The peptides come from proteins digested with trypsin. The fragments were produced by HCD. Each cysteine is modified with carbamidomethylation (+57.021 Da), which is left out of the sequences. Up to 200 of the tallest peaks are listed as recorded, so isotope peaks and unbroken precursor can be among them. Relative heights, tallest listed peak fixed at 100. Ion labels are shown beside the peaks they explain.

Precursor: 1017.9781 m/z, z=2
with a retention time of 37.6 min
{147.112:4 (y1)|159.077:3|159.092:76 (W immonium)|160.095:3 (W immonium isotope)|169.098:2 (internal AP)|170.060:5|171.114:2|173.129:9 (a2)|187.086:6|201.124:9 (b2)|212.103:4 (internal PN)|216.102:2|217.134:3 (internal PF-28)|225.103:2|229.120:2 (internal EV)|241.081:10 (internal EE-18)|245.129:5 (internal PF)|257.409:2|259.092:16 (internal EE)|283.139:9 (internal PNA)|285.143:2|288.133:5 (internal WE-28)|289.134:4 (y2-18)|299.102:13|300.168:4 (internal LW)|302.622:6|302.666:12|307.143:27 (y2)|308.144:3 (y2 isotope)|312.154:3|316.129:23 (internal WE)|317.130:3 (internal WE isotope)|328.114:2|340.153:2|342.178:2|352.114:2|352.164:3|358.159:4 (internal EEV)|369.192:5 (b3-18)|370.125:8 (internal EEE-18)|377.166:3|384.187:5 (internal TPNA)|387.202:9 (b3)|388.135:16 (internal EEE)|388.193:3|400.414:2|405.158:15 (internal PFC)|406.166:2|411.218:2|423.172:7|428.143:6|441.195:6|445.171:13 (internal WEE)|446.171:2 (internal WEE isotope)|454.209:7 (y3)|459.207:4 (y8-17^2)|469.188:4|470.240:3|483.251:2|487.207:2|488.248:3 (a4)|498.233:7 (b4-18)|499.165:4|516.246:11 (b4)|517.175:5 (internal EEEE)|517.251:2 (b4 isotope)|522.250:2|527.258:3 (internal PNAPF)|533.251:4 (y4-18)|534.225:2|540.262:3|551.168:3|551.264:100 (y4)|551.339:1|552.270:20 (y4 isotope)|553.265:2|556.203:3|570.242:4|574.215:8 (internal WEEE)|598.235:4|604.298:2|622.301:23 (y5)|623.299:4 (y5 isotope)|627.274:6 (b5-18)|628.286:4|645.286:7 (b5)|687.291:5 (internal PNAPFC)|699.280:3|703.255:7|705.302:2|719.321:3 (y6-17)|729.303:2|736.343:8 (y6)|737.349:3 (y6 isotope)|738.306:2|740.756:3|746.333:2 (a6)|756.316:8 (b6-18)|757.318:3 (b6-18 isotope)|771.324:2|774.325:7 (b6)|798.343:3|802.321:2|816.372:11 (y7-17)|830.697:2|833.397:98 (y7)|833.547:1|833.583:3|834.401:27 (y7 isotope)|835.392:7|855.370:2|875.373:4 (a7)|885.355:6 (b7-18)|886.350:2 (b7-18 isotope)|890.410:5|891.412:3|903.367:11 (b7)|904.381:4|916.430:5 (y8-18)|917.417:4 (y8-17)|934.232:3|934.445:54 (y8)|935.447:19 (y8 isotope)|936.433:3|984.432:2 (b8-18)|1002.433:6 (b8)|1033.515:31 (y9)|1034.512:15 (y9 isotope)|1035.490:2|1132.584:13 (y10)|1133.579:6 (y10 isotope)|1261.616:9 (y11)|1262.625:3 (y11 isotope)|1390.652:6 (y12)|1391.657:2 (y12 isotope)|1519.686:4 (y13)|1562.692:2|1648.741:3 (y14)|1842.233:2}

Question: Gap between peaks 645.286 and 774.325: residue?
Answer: Observed difference: 129.039. Matching residue: glutamate (E). Residue mass: 129.043.

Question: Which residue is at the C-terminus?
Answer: Lysine, written K.

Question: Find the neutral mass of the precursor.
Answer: First m/z − 1.00728, then × 2: 2033.942 Da.

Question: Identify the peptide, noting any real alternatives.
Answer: SLWEEEEVVTPNAPFCK (confidence 0.99)

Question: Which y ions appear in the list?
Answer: y1, y2, y3, y4, y5, y6, y7, y8, y9, y10, y11, y12, y13 and y14.

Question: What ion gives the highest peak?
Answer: m/z 551.264 is identified as y4, representing the last 4 residues (PFCK), charge 1+.

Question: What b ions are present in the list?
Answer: b2, b3, b4, b5, b6, b7 and b8.